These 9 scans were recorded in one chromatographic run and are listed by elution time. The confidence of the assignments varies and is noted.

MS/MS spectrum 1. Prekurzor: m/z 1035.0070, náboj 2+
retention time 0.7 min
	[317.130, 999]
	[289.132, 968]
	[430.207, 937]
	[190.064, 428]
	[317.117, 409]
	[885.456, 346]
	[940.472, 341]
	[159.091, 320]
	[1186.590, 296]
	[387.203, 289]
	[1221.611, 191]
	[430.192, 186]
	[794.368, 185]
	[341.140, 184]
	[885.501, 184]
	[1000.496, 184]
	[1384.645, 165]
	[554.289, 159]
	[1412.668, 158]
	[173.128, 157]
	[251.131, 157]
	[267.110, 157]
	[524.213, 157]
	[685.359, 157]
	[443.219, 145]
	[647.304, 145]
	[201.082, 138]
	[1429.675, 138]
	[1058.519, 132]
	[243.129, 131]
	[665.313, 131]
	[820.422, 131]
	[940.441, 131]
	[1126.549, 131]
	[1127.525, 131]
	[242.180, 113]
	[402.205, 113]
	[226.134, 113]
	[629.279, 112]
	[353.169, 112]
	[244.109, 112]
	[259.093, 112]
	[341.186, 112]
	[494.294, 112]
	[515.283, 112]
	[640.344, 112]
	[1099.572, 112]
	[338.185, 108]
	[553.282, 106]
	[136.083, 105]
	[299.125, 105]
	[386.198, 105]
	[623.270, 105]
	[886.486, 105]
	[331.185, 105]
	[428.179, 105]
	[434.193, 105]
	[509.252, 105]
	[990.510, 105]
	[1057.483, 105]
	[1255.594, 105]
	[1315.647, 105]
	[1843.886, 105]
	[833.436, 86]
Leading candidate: (cam)-C(cam)VLLPNESVDSLSFLYR [moderate]
Labelled peaks: {"y2": 338.185, "y5": 685.359, "y8": 1000.496, "y9": 1099.572, "y10": 1186.590, "y11": 1315.647, "y12": 1429.675, "y14²⁺": 820.422, "b2": 317.130, "b3": 430.207, "b5": 640.344, "b12": 1384.645, "y12-NH3": 1412.668, "a1": 190.064, "a2": 289.132, "NESV internal": 430.192}

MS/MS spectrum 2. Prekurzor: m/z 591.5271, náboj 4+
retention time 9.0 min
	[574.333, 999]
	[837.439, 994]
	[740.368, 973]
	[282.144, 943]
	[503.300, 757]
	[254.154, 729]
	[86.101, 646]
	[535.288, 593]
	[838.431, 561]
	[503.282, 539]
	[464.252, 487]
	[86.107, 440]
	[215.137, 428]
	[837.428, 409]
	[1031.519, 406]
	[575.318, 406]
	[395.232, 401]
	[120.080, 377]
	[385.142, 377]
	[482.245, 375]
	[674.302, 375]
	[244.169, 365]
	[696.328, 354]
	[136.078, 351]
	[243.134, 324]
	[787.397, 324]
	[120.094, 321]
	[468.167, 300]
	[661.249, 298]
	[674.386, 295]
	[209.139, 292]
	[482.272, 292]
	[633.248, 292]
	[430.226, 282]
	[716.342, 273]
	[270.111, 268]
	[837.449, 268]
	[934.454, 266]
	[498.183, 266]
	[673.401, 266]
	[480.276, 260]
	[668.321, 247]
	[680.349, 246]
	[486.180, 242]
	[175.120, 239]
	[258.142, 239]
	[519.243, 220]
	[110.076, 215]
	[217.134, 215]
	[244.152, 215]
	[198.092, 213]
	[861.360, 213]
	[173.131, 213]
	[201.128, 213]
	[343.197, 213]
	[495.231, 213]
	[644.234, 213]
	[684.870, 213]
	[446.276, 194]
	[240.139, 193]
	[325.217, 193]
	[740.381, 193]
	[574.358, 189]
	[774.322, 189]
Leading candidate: DPNNGYISLEIDPFLEDDAPK at M+1 [strong]
Bond coverage: 8 of 20 | Taxon: Helicobacter pylori
Labelled peaks: {"y2": 244.169, "y4": 430.226, "y6": 674.302, "y7": 787.397, "y8": 934.454, "y9": 1031.519, "b6": 661.249, "b8": 861.360, "b6-NH3": 644.234, "imm(F)": 120.080, "imm(Y)": 136.078}

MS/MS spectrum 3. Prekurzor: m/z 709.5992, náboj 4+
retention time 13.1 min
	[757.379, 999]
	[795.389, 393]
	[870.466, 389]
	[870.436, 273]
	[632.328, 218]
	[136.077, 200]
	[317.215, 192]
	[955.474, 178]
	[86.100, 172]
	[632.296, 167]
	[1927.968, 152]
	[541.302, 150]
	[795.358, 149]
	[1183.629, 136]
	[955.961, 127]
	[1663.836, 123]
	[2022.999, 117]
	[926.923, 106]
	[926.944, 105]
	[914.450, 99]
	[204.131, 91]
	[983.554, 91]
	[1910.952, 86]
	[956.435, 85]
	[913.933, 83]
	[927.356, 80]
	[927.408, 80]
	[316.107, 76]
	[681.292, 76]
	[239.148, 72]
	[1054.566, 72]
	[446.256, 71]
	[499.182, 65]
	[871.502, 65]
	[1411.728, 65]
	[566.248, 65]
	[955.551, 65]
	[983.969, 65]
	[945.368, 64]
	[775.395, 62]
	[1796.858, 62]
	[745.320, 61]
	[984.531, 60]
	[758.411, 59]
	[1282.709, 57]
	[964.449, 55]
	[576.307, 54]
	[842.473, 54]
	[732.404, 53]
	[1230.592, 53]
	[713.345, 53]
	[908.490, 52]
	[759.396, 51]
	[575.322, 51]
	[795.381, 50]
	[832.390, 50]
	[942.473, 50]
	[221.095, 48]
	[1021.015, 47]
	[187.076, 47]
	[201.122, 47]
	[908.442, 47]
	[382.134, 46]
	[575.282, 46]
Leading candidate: no reliable match

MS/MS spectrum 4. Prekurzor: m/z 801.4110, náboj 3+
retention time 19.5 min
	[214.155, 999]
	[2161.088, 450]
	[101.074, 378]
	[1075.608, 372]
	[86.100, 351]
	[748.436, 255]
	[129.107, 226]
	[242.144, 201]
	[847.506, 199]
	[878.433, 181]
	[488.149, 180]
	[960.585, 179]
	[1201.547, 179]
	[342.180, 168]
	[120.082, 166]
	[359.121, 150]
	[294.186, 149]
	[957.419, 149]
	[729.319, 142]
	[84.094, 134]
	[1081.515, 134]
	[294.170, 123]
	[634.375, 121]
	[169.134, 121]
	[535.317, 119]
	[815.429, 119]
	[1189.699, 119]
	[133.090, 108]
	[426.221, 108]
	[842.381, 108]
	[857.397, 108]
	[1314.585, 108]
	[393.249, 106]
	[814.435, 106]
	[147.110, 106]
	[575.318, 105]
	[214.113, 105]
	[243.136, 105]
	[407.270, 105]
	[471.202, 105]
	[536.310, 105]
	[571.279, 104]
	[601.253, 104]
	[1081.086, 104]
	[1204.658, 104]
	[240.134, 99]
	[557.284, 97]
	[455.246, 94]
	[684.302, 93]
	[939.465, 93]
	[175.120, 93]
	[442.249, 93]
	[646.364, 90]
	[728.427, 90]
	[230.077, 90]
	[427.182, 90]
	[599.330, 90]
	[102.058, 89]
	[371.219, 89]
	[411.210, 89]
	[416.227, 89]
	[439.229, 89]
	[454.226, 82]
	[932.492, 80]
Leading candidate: (cam)-ALNDEELEKVEDLVNVQIFK [moderate]
Labelled peaks: {"y1": 147.110, "y2": 294.186, "y3": 407.270, "y4": 535.317, "y6": 748.436, "y7": 847.506, "y8": 960.585, "y9": 1075.608, "y10": 1204.658, "y18": 2161.088, "b6": 729.319, "b7": 842.381, "b9-H2O": 1081.515, "a2": 214.155, "NDE internal": 359.121, "imm(F)": 120.082}

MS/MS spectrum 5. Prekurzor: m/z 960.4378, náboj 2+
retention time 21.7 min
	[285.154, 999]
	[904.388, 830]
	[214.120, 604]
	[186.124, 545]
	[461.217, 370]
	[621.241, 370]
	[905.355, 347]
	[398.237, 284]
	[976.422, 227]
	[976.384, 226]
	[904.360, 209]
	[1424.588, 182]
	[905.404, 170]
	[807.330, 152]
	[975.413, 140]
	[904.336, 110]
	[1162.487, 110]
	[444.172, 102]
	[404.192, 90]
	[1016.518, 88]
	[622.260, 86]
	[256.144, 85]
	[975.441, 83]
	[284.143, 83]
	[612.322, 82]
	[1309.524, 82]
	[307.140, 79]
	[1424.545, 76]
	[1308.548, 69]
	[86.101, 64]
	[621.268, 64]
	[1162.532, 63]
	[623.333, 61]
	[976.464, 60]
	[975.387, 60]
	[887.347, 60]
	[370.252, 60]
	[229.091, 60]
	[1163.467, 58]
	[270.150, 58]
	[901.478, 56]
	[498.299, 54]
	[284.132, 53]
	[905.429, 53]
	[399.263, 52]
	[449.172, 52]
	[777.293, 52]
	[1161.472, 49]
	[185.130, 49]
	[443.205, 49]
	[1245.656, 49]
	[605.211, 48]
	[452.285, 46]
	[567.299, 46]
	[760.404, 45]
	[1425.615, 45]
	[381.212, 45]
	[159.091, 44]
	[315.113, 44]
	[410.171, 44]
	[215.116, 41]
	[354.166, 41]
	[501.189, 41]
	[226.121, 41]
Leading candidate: (cam)-GVALVDFWAPWC(cam)GPC(cam)K [moderate]
Labelled peaks: {"y2": 307.140, "y3": 404.192, "y4": 461.217, "y5": 621.241, "y6": 807.330, "y7": 904.388, "y8": 975.413, "y9": 1161.472, "y10": 1308.548, "b2": 214.120, "b3": 285.154, "b4": 398.237, "b6": 612.322, "b9": 1016.518, "y4-H2O": 443.205, "y7-NH3": 887.347, "a2": 186.124, "C(cam)GP internal": 315.113, "PWC(cam)G internal": 501.189, "imm(W)": 159.091}

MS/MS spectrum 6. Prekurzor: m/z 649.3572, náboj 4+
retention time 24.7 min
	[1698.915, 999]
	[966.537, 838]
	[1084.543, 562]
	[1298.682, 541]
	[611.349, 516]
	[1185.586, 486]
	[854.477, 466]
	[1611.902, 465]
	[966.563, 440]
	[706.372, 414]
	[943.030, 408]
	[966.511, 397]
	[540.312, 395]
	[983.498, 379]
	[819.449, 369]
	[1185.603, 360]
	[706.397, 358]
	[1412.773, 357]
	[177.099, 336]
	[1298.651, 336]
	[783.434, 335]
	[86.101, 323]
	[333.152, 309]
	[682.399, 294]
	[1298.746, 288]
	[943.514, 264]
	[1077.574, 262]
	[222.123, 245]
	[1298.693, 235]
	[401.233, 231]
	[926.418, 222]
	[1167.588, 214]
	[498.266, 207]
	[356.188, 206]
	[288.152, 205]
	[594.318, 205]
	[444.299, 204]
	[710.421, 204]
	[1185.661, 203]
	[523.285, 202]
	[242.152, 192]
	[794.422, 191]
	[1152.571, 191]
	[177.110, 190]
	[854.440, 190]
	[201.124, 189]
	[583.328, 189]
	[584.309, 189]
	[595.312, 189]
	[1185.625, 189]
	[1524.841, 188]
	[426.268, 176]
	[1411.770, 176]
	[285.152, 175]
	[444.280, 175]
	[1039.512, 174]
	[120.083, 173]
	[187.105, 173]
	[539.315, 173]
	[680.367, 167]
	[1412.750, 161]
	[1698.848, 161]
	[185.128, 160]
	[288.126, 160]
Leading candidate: IALQNAVSVSSLLLTTEATVH(cam)EIK [weak] / IALQNAVSVSSLLLTTEATVHEIK(cam) [very weak] / IALQNAVSVSSLLLTTEATVHE(cam)IK [very weak]
Positional isomers that this scan does not fully resolve.
Labelled peaks for the first candidate: {"y4": 583.328, "y5": 682.399, "y6": 783.434, "y7": 854.477, "y8": 983.498, "y9": 1084.543, "y10": 1185.603, "y11": 1298.693, "y12": 1411.770, "y12²⁺": 706.397, "y13": 1524.841, "y15": 1698.915, "y17²⁺": 943.030, "b2": 185.128, "b4": 426.268, "b5": 540.312, "b6": 611.349, "b7": 710.421, "b16": 1611.902, "y10-H2O": 1167.588, "y10-H2O²⁺": 584.309, "b5-NH3": 523.285, "b6-NH3": 594.318, "b10-NH3": 966.537, "SL internal": 201.124, "NAV internal": 285.152, "SSL internal": 288.152, "LQN internal": 356.188}

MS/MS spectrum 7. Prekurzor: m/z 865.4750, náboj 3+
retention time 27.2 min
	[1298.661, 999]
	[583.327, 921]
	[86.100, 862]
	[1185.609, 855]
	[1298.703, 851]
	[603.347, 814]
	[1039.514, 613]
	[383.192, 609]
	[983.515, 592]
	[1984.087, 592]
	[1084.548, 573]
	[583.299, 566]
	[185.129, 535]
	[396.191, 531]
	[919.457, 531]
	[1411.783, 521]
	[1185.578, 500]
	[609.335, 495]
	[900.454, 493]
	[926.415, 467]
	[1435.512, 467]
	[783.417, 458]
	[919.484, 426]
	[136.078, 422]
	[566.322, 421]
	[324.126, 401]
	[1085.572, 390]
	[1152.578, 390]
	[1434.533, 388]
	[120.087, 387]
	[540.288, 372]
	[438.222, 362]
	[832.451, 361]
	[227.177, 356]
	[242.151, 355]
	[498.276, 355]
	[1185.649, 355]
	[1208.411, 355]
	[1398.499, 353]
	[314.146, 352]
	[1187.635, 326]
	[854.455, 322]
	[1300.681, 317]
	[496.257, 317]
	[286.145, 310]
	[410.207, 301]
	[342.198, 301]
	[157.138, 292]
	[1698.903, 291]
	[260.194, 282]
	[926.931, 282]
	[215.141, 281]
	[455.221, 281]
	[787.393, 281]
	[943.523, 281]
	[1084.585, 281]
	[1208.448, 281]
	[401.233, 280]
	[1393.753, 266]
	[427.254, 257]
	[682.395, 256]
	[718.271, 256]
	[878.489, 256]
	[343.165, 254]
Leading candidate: IALQNAVSVSSLLLTTEATVH(cam)EIK [very weak] / IALQNAVSVSSLLLTTEATVHE(cam)IK [very weak]
Positional isomers that this scan does not fully resolve.
Labelled peaks for the first candidate: {"y2": 260.194, "y4": 583.327, "y5": 682.395, "y8": 983.515, "y9": 1084.548, "y10": 1185.609, "y11": 1298.703, "y12": 1411.783, "y15": 1698.903, "y18": 1984.087, "b2": 185.129, "y12-H2O": 1393.753, "QNA internal": 314.146}

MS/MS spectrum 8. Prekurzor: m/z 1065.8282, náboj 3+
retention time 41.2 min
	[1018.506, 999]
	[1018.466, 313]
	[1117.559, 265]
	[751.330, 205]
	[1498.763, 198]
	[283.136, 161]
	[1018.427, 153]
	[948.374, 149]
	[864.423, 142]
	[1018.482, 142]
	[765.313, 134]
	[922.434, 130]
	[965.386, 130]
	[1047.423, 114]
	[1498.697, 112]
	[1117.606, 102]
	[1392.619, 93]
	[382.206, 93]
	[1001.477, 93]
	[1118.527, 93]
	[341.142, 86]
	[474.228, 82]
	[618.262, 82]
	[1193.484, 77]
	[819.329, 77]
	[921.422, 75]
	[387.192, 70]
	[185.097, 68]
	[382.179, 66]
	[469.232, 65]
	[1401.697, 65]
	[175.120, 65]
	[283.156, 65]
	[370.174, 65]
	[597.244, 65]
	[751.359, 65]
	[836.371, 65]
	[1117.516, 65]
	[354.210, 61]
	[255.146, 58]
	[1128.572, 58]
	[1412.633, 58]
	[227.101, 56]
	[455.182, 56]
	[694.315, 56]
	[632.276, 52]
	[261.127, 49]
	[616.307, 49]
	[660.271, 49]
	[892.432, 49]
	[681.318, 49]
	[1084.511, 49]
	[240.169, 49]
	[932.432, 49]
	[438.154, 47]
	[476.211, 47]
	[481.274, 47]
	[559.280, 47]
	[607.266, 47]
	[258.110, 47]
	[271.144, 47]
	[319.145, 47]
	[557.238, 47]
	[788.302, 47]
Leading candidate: none found

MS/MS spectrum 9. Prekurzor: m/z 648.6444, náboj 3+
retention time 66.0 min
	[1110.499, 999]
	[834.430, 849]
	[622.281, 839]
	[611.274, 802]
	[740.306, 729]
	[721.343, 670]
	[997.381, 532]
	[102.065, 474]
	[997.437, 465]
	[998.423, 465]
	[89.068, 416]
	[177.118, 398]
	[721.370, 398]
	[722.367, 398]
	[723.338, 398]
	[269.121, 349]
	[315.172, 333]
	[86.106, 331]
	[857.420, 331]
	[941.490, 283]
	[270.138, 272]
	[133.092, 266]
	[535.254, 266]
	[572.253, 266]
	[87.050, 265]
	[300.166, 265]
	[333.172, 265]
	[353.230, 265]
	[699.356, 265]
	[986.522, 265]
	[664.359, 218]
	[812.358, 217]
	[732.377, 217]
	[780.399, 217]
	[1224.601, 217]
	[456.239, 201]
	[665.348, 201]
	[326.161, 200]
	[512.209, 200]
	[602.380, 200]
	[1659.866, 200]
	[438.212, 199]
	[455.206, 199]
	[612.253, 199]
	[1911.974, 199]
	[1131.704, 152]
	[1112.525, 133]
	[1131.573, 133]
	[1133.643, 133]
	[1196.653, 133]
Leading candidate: HMGWVEAADLIVSAME(cam)K [weak] / HMGWVEAADLIVSAMEK(cam) [very weak] / HMGWVEAADLIVSAM(cam)EK [very weak]
Positional isomers that this scan does not fully resolve.
Labelled peaks for the first candidate: {"y2": 333.172, "y4": 535.254, "y5": 622.281, "y6": 721.343, "y7": 834.430, "b4": 512.209, "b5": 611.274, "b6": 740.306, "b9": 997.437, "b10": 1110.499, "y2-H2O": 315.172}

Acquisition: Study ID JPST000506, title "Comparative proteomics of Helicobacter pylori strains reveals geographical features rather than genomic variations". Sample details: organism: Helicobacter pylori. Protein digestion was performed with trypsin.